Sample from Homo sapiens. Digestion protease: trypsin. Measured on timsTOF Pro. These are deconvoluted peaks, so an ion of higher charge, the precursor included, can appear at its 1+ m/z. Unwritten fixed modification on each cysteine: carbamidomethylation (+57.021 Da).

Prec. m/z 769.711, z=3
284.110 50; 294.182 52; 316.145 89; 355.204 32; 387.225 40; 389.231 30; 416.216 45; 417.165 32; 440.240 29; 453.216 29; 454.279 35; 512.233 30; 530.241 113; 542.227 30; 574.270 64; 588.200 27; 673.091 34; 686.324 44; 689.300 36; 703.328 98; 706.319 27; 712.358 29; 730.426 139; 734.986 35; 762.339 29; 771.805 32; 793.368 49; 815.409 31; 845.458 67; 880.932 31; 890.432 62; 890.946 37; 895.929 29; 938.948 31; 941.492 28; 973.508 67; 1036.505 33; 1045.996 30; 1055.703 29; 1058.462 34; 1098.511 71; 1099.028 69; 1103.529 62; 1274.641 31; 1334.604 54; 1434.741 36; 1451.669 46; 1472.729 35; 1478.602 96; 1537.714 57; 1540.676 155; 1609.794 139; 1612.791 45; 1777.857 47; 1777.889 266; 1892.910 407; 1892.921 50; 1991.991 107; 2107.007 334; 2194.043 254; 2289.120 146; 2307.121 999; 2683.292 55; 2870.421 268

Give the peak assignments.
355.204 y3 +HAK, 730.426 y6 +VLY, 845.458 y7 +D, 973.508 y8 +Q, 1472.729 y12, 1609.794 y13 +H, 1777.889 y15 +PA, 1892.910 y16 +D, 1991.991 y17 +V, 2107.007 y18 +D, 2194.043 y19 +S, 316.145 b3 +ISD, 530.241 b5 +VD, 1334.604 b12, 880.932 y15-NH3++, 512.233 b5-H2O, 1036.505 b18-H2O++, 2307.121 precursor, 417.165 SDVD internal

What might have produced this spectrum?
{"ISDVDPAHAQHYQDVLYHAK": 0.99}